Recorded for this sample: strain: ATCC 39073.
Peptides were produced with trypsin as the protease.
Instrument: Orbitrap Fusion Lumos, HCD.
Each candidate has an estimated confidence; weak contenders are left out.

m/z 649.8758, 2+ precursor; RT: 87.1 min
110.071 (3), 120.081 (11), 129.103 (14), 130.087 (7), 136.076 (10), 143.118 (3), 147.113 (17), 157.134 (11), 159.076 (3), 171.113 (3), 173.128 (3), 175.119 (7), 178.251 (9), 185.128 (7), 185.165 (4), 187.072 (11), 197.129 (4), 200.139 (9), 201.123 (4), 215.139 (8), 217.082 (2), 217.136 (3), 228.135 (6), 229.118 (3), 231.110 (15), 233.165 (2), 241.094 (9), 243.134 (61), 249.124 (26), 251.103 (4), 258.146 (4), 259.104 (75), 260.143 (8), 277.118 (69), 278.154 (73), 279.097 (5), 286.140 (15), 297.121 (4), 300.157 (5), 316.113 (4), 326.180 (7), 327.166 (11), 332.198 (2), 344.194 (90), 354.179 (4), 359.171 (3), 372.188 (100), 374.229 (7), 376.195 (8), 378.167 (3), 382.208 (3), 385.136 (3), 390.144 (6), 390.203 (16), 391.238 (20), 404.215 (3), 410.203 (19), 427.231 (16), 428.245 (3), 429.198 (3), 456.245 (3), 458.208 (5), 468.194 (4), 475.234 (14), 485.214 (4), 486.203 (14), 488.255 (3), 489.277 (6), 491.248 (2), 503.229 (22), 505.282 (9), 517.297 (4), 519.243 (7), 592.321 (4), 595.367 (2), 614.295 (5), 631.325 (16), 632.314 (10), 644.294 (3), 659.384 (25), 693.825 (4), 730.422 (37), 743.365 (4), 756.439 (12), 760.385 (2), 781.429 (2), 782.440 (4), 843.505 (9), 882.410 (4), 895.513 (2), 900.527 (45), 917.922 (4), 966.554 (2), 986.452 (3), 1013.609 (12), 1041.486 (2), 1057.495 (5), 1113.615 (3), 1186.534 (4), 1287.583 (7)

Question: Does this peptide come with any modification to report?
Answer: None to report.

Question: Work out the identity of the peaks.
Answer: 175.119 [y1] | 376.195 [y4] | 489.277 [y5] | 659.384 [y7] | 730.422 [y8] | 843.505 [y9] | 900.527 [y10] | 1013.609 [y11] | 187.072 [b2] | 286.140 [b3] | 456.245 [b5] | 359.171 [y4-17] | 159.076 [a2] | 258.146 [a3]

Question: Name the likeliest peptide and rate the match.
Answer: GEVLGIAGLIGSGR - confident, 99%